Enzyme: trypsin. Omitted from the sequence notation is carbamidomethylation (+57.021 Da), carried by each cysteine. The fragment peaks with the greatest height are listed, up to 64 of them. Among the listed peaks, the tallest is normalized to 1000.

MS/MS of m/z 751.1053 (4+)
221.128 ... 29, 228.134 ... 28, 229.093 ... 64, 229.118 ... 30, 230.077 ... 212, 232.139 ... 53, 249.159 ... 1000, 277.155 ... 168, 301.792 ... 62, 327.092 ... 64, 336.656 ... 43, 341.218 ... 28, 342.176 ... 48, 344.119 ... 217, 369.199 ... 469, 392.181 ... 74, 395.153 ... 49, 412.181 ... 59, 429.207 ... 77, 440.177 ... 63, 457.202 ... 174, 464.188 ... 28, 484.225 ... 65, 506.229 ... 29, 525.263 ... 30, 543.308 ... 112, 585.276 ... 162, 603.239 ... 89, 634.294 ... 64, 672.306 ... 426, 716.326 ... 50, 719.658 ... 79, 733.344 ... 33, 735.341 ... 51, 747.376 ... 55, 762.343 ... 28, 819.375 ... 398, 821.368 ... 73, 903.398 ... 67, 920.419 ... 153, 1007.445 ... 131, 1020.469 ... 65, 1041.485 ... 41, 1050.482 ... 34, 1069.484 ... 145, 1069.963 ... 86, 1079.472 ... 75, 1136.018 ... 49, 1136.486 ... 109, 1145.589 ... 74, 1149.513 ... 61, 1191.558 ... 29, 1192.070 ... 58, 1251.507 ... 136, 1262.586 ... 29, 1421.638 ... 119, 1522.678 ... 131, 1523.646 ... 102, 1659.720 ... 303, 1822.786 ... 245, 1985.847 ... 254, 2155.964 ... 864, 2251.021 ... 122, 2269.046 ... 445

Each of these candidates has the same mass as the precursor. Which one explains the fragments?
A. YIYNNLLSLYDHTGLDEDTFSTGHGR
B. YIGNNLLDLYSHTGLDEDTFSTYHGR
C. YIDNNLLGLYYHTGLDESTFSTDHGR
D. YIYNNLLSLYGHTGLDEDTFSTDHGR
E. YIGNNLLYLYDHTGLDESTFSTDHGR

C - YIDNNLLGLYYHTGLDESTFSTDHGR.

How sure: 99%
Fragment ions:
249.159	a2
2155.964	y19
369.199	y3
2269.046	y20
672.306	y6
819.375	y7
1659.720	y15
1985.847	y17
1822.786	y16
344.119	DNN internal
230.077	DN internal
457.202	IDNN internal
277.155	b2
585.276	y5
920.419	y8
1069.484	y19-18^2+
1251.507	y11
1522.678	y14
1007.445	y9
2251.021	y20-18
1421.638	y13
1136.486	y10
603.239	b5-17
1069.963	y19-17^2+
392.181	b3
821.368	y15-18^2+
903.398	y8-17
484.225	y4
229.093	NN internal
1192.070	y21^2+ iso1
232.139	y2
716.326	b6-17
342.176	NNL internal
336.656	y6^2+
1041.485	b18^2+
733.344	b6
229.118	ID internal
506.229	b4
1191.558	y21^2+
464.188	YYH internal
228.134	NL internal
341.218	NLL internal